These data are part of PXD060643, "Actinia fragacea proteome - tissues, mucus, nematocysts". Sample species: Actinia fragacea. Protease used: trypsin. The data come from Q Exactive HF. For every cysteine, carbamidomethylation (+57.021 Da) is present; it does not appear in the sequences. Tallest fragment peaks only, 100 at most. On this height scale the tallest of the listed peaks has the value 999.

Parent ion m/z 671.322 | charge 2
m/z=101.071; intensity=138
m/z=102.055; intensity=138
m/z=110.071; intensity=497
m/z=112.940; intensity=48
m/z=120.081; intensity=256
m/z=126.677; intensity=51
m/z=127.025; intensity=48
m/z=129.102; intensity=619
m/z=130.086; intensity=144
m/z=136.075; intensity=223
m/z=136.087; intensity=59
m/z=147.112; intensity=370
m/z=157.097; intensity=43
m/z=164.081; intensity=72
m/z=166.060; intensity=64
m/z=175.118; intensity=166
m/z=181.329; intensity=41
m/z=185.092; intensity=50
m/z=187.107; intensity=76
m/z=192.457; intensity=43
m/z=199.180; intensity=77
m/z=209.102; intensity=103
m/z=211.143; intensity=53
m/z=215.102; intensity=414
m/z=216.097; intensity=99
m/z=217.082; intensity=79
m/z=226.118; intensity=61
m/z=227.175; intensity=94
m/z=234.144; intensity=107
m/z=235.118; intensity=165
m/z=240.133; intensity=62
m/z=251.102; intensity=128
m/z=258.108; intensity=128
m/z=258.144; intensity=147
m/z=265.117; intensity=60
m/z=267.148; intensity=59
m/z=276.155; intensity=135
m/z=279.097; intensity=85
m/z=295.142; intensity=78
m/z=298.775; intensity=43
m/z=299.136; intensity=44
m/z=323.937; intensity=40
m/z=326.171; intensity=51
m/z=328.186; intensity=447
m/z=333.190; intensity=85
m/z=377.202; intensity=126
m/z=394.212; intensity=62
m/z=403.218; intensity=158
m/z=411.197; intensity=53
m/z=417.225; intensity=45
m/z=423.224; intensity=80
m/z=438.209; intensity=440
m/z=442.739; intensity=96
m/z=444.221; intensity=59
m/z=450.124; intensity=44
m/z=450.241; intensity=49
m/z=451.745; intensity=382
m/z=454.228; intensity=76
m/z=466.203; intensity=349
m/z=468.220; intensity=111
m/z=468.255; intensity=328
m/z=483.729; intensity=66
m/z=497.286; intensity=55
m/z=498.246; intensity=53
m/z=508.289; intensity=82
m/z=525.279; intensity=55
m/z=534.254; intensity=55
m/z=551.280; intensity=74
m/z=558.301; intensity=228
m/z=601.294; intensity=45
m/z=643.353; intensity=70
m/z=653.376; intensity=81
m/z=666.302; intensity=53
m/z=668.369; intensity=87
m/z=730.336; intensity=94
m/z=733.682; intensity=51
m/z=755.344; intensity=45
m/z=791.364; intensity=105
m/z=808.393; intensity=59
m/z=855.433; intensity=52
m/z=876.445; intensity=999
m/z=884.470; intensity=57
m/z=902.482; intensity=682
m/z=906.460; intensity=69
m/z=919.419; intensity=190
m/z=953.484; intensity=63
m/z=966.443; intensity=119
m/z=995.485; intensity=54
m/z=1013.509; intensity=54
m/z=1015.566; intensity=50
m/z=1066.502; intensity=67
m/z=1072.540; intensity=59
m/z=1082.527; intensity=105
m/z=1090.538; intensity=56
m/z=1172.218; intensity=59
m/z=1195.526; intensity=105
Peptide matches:
1. AGEAHPLDQFEK, 0.99
Modified residues: none; Chemical formula: C59H88N16O20; Monoisotopic mass: 1340.6361 Da; Order taken from the database: A1-E3, P6-L7
Peak annotations: 147.112 y1 +K; 276.155 y2 +E; 423.224 y3 +F; 551.280 y4 +Q; 666.302 y5 +D; 876.445 y7 +PL; 1013.509 y8 +H; 258.108 b3 +AGE; 466.203 b5 +AH; 791.364 b8 +PLD; 919.419 b9 +Q; 1066.502 b10 +F; 1195.526 b11 +E; 129.102 y1-H2O; 130.086 y1-NH3; 258.144 y2-H2O; 534.254 y4-NH3; 995.485 y8-H2O; 498.246 y8-H2O++; 101.071 a2; 438.209 a5; 326.171 internal PLD; 454.228 internal PLDQ; 601.294 internal PLDQF; 730.336 internal PLDQFE; 102.055 Imm-E; 110.071 Imm-H; 120.081 Imm-F